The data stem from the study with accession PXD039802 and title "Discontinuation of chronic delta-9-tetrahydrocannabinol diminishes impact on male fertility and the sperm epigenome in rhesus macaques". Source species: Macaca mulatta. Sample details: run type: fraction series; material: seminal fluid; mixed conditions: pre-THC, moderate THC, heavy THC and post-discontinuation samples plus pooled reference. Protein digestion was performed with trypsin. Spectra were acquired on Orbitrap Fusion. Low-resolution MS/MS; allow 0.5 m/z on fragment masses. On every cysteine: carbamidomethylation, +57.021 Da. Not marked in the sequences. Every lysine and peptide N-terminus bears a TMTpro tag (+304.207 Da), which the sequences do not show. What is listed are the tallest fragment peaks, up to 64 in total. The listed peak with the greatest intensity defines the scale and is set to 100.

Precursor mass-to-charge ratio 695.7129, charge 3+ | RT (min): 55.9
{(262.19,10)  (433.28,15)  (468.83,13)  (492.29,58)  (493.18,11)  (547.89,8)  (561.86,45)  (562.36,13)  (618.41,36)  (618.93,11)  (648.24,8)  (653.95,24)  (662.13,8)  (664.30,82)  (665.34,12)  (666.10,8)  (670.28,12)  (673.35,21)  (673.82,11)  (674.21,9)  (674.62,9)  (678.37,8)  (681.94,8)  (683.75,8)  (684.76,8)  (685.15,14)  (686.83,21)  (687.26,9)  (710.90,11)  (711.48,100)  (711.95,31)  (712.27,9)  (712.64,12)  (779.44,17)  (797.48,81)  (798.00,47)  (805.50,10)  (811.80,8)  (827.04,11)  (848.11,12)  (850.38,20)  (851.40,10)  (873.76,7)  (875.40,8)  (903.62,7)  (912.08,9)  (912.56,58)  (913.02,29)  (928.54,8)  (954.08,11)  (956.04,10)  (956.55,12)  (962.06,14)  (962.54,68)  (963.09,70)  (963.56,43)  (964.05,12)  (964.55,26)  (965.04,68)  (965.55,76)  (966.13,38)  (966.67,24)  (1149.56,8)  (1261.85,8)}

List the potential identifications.
  QKAWLADGDTESR (0.99)

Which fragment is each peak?
262.19 -> y2, 433.28 -> b1, 468.83 -> b3^2, 492.29 -> y4, 493.18 -> y4 13C, 561.86 -> b4^2, 618.41 -> b5^2, 653.95 -> b6^2, 664.30 -> y6, 665.34 -> y6 13C, 711.48 -> b7^2, 779.44 -> y7, 797.48 -> b9^2, 827.04 -> y12^2, 848.11 -> b10^2, 850.38 -> y8, 851.40 -> y8 13C, 903.62 -> b11-H2O^2, 912.56 -> b11^2, 956.04 -> b12^2, 1149.56 -> y10

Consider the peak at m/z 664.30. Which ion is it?
m/z 664.30, ion y6, the last 6 residues (GDTESR), charge 1+.